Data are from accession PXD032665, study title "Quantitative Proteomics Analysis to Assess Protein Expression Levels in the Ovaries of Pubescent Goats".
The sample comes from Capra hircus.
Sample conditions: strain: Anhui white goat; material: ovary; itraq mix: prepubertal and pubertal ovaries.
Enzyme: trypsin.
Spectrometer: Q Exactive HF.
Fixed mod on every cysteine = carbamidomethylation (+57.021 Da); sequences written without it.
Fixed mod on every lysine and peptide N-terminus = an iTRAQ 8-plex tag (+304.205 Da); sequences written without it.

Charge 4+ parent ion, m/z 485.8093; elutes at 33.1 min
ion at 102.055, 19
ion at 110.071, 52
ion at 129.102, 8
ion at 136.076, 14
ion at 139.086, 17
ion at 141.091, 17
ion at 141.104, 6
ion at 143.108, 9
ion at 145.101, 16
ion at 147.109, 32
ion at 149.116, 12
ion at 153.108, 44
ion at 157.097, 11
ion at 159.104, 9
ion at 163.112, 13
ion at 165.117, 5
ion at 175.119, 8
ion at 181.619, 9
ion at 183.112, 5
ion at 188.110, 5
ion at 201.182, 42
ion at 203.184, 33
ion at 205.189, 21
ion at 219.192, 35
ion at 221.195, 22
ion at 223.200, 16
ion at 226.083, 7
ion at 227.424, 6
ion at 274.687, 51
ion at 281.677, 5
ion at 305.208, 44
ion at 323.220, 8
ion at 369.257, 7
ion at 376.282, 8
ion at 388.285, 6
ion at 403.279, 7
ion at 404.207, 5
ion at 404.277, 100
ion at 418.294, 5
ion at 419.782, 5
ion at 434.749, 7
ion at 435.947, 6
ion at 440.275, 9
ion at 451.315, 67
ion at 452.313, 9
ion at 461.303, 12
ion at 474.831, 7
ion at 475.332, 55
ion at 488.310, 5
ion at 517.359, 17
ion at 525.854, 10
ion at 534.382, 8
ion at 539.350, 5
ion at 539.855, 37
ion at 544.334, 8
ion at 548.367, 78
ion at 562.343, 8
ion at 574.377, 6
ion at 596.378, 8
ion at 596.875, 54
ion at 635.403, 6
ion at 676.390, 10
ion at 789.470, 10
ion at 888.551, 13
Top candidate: VIKENLSPK (prob. 0.99)
Formula: C67[13C]21H154N21[15N]3O23 | Precursor mass error: -7.9 ppm | Backbone bonds with an ion: 8 of 8 | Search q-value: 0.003 | Precursor neutral mass: 1939.208 Da | Order not shown by the fragments: none
Peak labels: 102.055 imm(E), 274.687 y2^2, 305.208 cleaved tag, 376.282 a1, 404.277 b1, 451.315 y1, 475.332 b3^2, 517.359 b2, 539.855 b4^2, 548.367 y2, 596.875 b5^2, 635.403 y3, 676.390 int. KEN, 789.470 int. IKEN